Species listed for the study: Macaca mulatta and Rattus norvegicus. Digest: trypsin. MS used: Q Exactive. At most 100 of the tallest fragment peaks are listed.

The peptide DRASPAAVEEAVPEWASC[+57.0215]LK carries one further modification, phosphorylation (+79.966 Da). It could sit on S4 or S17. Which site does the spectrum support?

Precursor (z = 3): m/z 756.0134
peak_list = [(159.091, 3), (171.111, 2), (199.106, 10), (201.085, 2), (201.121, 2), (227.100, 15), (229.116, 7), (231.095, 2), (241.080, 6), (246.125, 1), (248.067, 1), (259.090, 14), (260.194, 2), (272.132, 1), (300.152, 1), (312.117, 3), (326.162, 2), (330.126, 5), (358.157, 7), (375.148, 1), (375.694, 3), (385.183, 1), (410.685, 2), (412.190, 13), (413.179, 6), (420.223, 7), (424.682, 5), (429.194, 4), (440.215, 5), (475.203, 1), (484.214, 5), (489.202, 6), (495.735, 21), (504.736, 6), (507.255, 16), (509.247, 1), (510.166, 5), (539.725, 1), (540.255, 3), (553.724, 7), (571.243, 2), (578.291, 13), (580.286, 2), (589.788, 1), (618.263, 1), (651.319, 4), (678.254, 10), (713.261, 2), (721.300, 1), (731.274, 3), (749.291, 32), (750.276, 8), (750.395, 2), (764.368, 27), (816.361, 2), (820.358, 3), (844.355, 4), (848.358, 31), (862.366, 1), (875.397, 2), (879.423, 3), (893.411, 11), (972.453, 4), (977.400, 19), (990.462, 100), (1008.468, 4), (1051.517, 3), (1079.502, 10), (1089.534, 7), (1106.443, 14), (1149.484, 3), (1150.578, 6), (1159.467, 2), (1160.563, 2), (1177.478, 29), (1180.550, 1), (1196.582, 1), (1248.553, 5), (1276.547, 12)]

The observation of b7 at 749.291, b8 at 848.358 and y8 at 990.462 is consistent with S4 and inconsistent with S17. Assigned site S4: DRAS[+79.9663]PAAVEEAVPEWASC[+57.0215]LK.

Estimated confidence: very strong, 99%
Peak labels: 159.091 (W immonium), 171.111 (internal AV), 199.106 (internal PE-CO), 201.085 (internal EA), 201.121 (internal VE-CO), 227.100 (internal PE), 229.116 (internal VE), 231.095 (internal EE-CO), 241.080 (internal EE-H2O), 248.067 (internal SC[+57.0215]), 259.090 (internal EE), 260.194 (y2), 272.132 (b2), 300.152 (internal AVE), 312.117 (internal EEA-H2O), 326.162 (b7-H3PO4++), 330.126 (internal EEA), 358.157 (internal VEE), 375.148 (b7++), 375.694 (b8-H3PO4++), 412.190 (b4-H3PO4), 413.179 (internal PEW), 420.223 (y3), 424.682 (b8++), 429.194 (internal AVEE), 440.215 (b9-H3PO4++), 484.214 (internal PEWA), 489.202 (b9++), 495.735 (y8++), 504.736 (b10-H3PO4++), 507.255 (y4), 510.166 (b4), 540.255 (b11-H3PO4++), 553.724 (b10++), 571.243 (internal PEWAS), 578.291 (y5), 589.788 (b12-H3PO4++), 651.319 (b7-H3PO4), 678.254 (b6), 721.300 (a7), 731.274 (b7-H2O), 749.291 (b7), 764.368 (y6), 820.358 (a8), 848.358 (b8), 875.397 (y7-H2O), 879.423 (b9-H3PO4), 893.411 (y7), 972.453 (y8-H2O), 977.400 (b9), 990.462 (y8), 1008.468 (b10-H3PO4), 1079.502 (b11-H3PO4), 1089.534 (y9), 1106.443 (b10), 1149.484 (a11), 1159.467 (b11-H2O), 1160.563 (y10), 1177.478 (b11), 1248.553 (a12), 1276.547 (b12)